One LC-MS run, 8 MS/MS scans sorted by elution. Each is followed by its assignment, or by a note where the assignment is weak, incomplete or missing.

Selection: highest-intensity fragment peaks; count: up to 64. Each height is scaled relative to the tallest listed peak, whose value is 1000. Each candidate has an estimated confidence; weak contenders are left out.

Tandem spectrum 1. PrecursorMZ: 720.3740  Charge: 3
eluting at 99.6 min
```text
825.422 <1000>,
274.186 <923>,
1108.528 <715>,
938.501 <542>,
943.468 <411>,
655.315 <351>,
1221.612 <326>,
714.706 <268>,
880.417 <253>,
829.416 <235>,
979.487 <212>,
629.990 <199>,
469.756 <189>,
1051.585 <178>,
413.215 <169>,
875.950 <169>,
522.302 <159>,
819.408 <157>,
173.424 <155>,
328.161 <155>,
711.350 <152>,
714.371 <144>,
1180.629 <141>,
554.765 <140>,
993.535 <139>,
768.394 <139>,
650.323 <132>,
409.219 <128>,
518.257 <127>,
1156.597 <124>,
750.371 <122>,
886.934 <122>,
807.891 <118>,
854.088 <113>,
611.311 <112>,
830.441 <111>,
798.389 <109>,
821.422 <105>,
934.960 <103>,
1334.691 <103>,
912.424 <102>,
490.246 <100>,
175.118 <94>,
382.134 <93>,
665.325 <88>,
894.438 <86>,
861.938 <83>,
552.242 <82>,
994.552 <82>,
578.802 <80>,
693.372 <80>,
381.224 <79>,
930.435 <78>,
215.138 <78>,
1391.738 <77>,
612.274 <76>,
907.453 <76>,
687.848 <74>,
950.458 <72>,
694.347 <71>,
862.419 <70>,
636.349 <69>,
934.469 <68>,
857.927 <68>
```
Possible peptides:
1. GTLHLNDEVEIIGIHEDVR	secure
Precursor error: -0.8 ppm; Bonds covered: 14 of 18; Order not fixed by the main ion series: G1-L3, D7-E8, E16-D17
Identified fragments:
- y1+, 175.118
- internal TL, 215.138
- y2+, 274.186
- y5++, 328.161
- a4+, 381.224
- internal HED, 382.134
- b4+, 409.219
- y7++, 413.215
- y8++, 469.756
- b9++, 490.246
- y4+, 518.257
- b5+, 522.302
- b10++, 554.765
- b11++, 611.311
- y16+++, 629.990
- b6+, 636.349
- y5+, 655.315
- b13-NH3++, 687.848
- p-H2O+++, 714.371
- p-NH3+++, 714.706
- y6+, 768.394
- y14++, 819.408
- b15++, 821.422
- y7+, 825.422
- y15++, 875.950
- b8+, 880.417
- b17-H2O++, 934.469
- b17-NH3++, 934.960
- y8+, 938.501
- b17++, 943.468
- b9+, 979.487
- y9+, 1051.585
- b10+, 1108.528
- y10+, 1180.629
- b11+, 1221.612
- b12+, 1334.691

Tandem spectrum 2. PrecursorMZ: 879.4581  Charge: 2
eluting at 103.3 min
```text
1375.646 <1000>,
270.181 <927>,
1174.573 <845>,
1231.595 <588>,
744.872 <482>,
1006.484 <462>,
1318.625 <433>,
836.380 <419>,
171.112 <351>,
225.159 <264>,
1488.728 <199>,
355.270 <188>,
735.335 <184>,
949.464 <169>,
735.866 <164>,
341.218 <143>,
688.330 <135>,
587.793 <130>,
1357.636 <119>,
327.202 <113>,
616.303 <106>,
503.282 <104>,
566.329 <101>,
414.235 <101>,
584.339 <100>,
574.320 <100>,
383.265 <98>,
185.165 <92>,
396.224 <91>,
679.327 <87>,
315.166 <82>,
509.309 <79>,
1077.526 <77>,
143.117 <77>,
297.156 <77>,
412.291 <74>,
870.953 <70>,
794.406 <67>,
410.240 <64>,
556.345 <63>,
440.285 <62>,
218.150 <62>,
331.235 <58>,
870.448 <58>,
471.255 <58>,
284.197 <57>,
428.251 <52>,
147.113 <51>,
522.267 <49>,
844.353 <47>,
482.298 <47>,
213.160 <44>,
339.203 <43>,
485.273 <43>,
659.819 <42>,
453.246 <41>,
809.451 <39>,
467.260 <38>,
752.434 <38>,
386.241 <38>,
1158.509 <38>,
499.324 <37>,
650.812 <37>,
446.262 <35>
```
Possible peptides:
1. VAVIGSGPAGLTC[+58.0055]AGDLAK	probable
Identified fragments:
- a2+, 143.117
- y1+, 147.113
- b2+, 171.112
- internal VI-CO, 185.165
- internal VI, 213.160
- y2+, 218.150
- b3+, 270.181
- internal AVI, 284.197
- internal IGSG, 315.166
- y3+, 331.235
- internal PAGL, 339.203
- internal AVIG, 341.218
- a4+, 355.270
- b4+, 383.265
- a5+, 412.291
- y4-H2O+, 428.251
- b5+, 440.285
- y4+, 446.262
- y5-H2O+, 485.273
- y5+, 503.282
- b6-H2O+, 509.309
- a7+, 556.345
- b7-H2O+, 566.329
- y6+, 574.320
- b7+, 584.339
- y12++, 587.793
- y13++, 616.303
- y14-H2O++, 650.812
- y14++, 659.819
- y15-H2O++, 679.327
- y15++, 688.330
- y7+, 735.335
- y16-H2O++, 735.866
- y16++, 744.872
- b9+, 752.434
- y17++, 794.406
- b10+, 809.451
- y8+, 836.380
- p-H2O++, 870.448
- p-NH3++, 870.953
- y9+, 949.464
- y10+, 1006.484
- y11+, 1077.526
- y12+, 1174.573
- y13+, 1231.595
- y14+, 1318.625
- y15-H2O+, 1357.636
- y15+, 1375.646
- y16+, 1488.728

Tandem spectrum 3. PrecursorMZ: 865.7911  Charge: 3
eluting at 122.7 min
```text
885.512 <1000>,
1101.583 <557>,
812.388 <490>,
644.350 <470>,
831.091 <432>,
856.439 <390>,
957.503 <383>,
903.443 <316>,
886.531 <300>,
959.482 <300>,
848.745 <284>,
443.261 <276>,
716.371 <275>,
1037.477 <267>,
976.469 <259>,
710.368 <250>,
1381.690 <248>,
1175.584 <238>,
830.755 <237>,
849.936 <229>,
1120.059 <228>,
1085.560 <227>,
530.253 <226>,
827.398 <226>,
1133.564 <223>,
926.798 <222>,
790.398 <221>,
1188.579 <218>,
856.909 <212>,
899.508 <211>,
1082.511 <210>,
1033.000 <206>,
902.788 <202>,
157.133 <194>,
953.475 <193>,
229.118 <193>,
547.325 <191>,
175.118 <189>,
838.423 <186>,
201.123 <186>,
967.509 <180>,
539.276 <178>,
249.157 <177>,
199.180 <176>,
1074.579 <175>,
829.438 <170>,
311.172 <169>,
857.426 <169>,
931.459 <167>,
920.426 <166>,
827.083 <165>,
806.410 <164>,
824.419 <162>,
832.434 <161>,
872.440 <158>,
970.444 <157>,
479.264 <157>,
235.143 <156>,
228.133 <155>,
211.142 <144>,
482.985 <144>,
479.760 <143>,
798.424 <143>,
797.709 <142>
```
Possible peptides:
1. EGALSVIGAVSPAGGDISEPVTQATLR	probable
Precursor error: -1.4 ppm; Bonds covered: 7 of 26; Order not fixed by the main ion series: E1-A9, P12-D16, S18-E19, P20-L26
Identified fragments:
- y1+, 175.118
- y8++, 443.261
- b6-H2O+, 539.276
- b9+, 798.424
- y16++, 806.410
- y17++, 849.936
- y8+, 885.512
- y10+, 1101.583
- b16+, 1381.690

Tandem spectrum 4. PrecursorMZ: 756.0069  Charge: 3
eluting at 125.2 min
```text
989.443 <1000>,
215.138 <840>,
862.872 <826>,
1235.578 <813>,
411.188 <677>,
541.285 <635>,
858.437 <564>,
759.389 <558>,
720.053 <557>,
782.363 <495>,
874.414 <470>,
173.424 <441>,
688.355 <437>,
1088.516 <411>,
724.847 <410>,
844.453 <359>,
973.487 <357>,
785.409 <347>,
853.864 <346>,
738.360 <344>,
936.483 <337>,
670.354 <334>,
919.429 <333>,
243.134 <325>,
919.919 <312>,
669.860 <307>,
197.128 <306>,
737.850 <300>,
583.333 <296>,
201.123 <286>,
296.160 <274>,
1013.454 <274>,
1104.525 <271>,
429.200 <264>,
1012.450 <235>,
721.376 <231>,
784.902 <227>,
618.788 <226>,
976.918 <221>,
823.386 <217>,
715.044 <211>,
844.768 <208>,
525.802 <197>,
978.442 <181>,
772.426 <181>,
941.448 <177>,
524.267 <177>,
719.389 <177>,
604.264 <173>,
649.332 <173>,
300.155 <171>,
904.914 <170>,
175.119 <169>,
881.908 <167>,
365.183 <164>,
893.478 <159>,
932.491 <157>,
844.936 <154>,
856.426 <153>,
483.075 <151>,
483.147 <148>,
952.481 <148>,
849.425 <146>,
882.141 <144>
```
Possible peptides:
1. ELADLC[+58.0055]DGGVFVDDAFGTAHR	probable
Protein match: Phosphoglycerate kinase (pgk, C0CYP0)
Identified fragments:
- y1+, 175.119
- a2+, 215.138
- b2+, 243.134
- b3-H2O+, 296.160
- internal LAD, 300.155
- b4-H2O+, 411.188
- b4+, 429.200
- b5-H2O+, 524.267
- y5+, 541.285
- y6-H2O+, 670.354
- y6+, 688.355
- y14++, 724.847
- y7+, 759.389
- y15++, 782.363
- y16-H2O++, 853.864
- y16++, 862.872
- y8+, 874.414
- y17++, 919.429
- y18++, 976.918
- y9+, 989.443
- y19++, 1012.450
- y10+, 1088.516
- y11+, 1235.578

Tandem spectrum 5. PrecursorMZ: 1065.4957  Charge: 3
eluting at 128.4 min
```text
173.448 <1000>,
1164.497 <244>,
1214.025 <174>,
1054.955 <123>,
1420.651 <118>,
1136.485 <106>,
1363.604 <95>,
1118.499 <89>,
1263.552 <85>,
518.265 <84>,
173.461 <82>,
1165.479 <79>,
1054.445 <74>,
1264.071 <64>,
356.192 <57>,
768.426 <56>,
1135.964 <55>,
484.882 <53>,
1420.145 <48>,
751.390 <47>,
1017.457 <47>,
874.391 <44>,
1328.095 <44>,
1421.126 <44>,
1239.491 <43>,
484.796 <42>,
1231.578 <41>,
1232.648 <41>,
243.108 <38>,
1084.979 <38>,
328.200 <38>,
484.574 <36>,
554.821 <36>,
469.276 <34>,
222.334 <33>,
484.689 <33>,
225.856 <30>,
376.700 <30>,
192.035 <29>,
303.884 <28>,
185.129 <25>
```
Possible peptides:
1. GANILAEVVGYGATC[+58.0055]DAYHITSPAEDGSGAAR	probable
Protein match: 3-oxoacyl-[acyl-carrier-protein] synthase 2 (fabF, A0A3E2V8V3)
Identified fragments:
- b3+, 243.108
- b4+, 356.192
- b5+, 469.276
- y6+, 518.265
- b8-NH3+, 751.390
- b8+, 768.426
- y11+, 1017.457
- y21++, 1054.445
- y21++ isotope, 1054.955
- y12+, 1118.499
- y22++, 1135.964
- y23++, 1164.497
- y24++, 1214.025
- y13+, 1231.578
- y25++, 1263.552
- y26++, 1328.095
- y27++, 1363.604
- y28++, 1420.145
- y28++ isotope, 1420.651

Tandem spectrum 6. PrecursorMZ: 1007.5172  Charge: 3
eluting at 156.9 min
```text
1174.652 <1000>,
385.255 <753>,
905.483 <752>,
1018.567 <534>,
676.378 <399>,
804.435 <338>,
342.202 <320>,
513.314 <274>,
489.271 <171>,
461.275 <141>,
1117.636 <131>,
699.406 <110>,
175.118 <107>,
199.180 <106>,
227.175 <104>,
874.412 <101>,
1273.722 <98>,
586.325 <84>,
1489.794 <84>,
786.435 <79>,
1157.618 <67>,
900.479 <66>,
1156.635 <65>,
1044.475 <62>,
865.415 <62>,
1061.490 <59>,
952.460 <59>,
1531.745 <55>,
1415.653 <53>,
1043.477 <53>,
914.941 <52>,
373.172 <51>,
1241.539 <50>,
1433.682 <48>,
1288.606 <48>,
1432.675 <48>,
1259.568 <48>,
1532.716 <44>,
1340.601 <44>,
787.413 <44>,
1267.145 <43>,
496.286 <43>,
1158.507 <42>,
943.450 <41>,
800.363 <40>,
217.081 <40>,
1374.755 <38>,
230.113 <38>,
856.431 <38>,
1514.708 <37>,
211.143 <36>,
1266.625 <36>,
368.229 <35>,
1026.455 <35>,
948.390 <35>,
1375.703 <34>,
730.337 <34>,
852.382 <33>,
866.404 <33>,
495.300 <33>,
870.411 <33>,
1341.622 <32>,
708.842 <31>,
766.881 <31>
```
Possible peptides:
1. IIDFPLSNC[+58.0055]INSGVDTVGVLTQYQPLR	probable
Identified fragments:
- y1+, 175.118
- a2+, 199.180
- internal PL, 211.143
- internal DT, 217.081
- b2+, 227.175
- internal TQ, 230.113
- b3+, 342.202
- y3-NH3+, 368.229
- internal GVDT, 373.172
- y3+, 385.255
- a4+, 461.275
- b4+, 489.271
- y4-H2O+, 495.300
- y4-NH3+, 496.286
- y4+, 513.314
- b5+, 586.325
- y5+, 676.378
- b6+, 699.406
- b7+, 786.435
- y6-NH3+, 787.413
- y6+, 804.435
- b8+, 900.479
- y7+, 905.483
- y8+, 1018.567
- b9-H2O+, 1043.477
- b9-NH3+, 1044.475
- b9+, 1061.490
- y9+, 1117.636
- y10-H2O+, 1156.635
- y10-NH3+, 1157.618
- y10+, 1174.652
- y23++, 1266.625
- y11+, 1273.722
- b11+, 1288.606
- y12+, 1374.755
- b13-NH3+, 1415.653
- b13+, 1432.675
- b13+ isotope, 1433.682
- y13+, 1489.794
- b14-NH3+, 1514.708
- b14+, 1531.745

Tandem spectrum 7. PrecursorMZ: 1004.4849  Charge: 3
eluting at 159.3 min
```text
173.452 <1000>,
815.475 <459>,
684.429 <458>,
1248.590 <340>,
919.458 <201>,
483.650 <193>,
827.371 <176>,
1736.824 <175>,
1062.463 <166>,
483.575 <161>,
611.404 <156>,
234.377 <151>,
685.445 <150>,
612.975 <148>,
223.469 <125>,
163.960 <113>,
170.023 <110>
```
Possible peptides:
1. VAETTGKDAM[Oxidation]EVFEEAMNNIMPVLEVK	uncertain
Identified fragments:
- y6+, 684.429
- y7+, 815.475
- b15++, 827.371
- b12+, 1248.590

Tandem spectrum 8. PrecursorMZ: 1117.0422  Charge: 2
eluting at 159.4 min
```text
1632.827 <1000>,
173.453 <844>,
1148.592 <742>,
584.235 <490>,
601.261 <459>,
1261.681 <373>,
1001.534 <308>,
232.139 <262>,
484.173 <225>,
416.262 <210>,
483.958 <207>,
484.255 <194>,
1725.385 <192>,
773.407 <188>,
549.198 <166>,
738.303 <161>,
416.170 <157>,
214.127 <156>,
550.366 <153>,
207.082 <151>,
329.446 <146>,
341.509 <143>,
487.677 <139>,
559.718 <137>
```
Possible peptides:
1. NATENAPC[+58.0055]IIFIDEIDAIGR	probable
Identified fragments:
- y2+, 232.139
- b4+, 416.170
- y4+, 416.262
- b6-NH3+, 584.235
- b6+, 601.261
- y7+, 773.407
- y9+, 1001.534
- y10+, 1148.592
- y11+, 1261.681
- y14+, 1632.827

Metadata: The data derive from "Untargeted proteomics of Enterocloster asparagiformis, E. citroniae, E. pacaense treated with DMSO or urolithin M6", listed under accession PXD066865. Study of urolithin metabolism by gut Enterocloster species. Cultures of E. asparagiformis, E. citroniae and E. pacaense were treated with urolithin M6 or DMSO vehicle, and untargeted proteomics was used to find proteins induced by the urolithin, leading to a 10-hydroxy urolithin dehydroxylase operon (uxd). Sample conditions: material: cell lysate; treatment: vehicle (DMSO); time: 4 h. Digest: trypsin. Instrument of acquisition: Orbitrap Fusion.